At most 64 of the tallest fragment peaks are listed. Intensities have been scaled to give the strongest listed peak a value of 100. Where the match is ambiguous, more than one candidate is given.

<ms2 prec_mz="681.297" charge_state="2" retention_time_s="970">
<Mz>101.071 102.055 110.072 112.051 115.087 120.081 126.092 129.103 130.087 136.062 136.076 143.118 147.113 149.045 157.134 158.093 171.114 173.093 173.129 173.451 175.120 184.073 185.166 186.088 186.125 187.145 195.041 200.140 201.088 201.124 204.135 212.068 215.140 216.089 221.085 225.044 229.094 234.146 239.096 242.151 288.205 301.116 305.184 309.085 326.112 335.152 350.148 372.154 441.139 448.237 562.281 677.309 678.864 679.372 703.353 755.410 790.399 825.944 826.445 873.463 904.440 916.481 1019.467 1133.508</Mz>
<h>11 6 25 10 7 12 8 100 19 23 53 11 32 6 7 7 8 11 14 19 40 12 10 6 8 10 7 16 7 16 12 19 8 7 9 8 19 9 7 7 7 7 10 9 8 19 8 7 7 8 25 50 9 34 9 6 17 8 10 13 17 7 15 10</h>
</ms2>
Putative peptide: NNNDNIDNLC(cam)R
Match confidence: 0.99
Runners-up: n/a
PTMs: carbamidomethylation on C10
Matched intensity: 27%
Cleavages seen: 9 of 10
Observed mass: 1360.579 Da
Order taken from the database: none
Peak labels:
| m/z | ion |
|---|---|
| 175.120 | y1 |
| 335.152 | y2 |
| 448.237 | y3 |
| 562.281 | y4 |
| 677.309 | y5 |
| 790.399 | y6 |
| 904.440 | y7 |
| 1019.467 | y8 |
| 1133.508 | y9 |
| 229.094 | b2 |
| 158.093 | y1-NH3 |
| 212.068 | b2-NH3 |
| 326.112 | b3-NH3 |
| 441.139 | b4-NH3 |

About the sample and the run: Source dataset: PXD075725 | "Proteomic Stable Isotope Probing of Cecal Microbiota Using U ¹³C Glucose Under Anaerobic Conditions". Sample conditions: organism: mouse cecal microbiota; treatment: 100% U-13C glucose labelling; medium: deoxygenated M9 medium with 0.3 g/L sodium thioglycolate; setting: anaerobic incubation. Proteolysis: trypsin. Acquisition details: instrument Orbitrap Fusion Lumos, fragmentation HCD.